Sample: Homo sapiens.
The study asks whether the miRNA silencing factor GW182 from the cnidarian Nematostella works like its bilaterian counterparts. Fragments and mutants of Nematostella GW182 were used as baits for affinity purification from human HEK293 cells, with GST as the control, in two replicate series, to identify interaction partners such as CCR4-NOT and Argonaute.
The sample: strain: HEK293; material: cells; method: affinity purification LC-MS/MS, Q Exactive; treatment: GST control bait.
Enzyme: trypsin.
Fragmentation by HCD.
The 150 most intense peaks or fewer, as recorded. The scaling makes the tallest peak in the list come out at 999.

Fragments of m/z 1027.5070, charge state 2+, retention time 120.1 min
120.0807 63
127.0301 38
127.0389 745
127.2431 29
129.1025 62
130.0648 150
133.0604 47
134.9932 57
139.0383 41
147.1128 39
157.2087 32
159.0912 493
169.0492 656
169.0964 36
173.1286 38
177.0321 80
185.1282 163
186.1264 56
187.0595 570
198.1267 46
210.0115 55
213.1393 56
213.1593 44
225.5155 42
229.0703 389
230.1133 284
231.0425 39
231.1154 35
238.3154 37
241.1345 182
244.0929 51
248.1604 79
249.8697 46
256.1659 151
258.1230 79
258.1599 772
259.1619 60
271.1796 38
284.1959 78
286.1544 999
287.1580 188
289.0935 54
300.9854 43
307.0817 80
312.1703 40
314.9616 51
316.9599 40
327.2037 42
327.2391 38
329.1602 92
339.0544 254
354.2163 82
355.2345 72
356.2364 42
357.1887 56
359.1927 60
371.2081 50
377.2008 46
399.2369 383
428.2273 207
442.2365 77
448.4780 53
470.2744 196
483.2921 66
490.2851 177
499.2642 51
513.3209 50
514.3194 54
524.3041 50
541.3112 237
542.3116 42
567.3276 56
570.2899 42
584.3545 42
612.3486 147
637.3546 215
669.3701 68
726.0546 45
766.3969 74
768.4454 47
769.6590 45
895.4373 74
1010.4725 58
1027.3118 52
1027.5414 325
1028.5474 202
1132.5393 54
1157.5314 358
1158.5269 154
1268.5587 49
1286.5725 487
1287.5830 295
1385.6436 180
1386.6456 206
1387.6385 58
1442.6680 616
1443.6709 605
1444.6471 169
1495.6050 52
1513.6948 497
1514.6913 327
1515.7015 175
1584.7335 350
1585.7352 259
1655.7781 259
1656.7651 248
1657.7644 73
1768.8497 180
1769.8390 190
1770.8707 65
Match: WVLAAAGVEFDEEFLETK
Match confidence: near certain, 98%
Competing matches: -
Mods: none
Elemental formula: C96H140N20O30
Error: -2.4 ppm
Share of listed intensity explained: 60%
Backbone bonds with an ion: 16 of 17
Taxon: Homo sapiens
Observed mass: 2052.999 Da
Stretches of unproven order: W1-V2
Marked peaks:
120.0807  F immonium
129.1025  y1-H2O
147.1128  y1
159.0912  W immonium
185.1282  LA internal
213.1593  VL internal
248.1604  y2
256.1659  LAA internal
258.1599  a2
259.1619  a2 13C
284.1959  VLA internal
286.1544  b2
287.1580  b2 13C
327.2037  LAAA internal
355.2345  VLAA internal
359.1927  y3-H2O
377.2008  y3
399.2369  b3
470.2744  b4
490.2851  y4
513.3209  a5
541.3112  b5
542.3116  b5 13C
584.3545  a6
612.3486  b6
637.3546  y5
669.3701  b7
766.3969  y6
768.4454  b8
895.4373  y7
1010.4725  y8
1157.5314  y9
1158.5269  y9 13C
1268.5587  y10-H2O
1286.5725  y10
1287.5830  y10 13C
1385.6436  y11
1386.6456  y11 13C
1387.6385  y11 13C2
1442.6680  y12
1443.6709  y12 13C
1513.6948  y13
1514.6913  y13 13C
1515.7015  y13 13C2
1584.7335  y14
1585.7352  y14 13C
1655.7781  y15
1768.8497  y16
1769.8390  y16 13C